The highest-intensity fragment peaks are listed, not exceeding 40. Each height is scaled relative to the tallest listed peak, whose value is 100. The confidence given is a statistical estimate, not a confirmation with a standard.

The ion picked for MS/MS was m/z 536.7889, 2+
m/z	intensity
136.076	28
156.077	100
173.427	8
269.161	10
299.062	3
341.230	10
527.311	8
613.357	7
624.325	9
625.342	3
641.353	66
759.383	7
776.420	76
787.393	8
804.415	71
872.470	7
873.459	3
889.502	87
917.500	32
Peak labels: 136.076 -> immonium Y | 156.077 -> y1 | 269.161 -> y2 | 341.230 -> b3 | 527.311 -> b4 | 613.357 -> a5 | 624.325 -> b5-NH3 | 641.353 -> b5 | 776.420 -> a6 | 787.393 -> b6-NH3 | 804.415 -> b6 | 889.502 -> a7 | 917.500 -> b7
First choice: RAIWNYIH
Estimated confidence: near certain
Chemical formula: C51H73N15O11 | Precursor error: +1.7 ppm | Cleavages seen: 5 of 7 | Observed mass: 1071.563 Da | Residues the ladder does not order: R1-I3

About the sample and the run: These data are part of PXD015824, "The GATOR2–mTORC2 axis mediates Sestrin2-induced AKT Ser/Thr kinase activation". Source organism: Homo sapiens. Conditions of this sample: strain: HepG2; material: cell lysate; extract: anti-Flag pull-down; time: 24 h after adenovirus. Peptides were generated by digestion with trypsin. How were the spectra acquired? On Orbitrap Fusion, using HCD.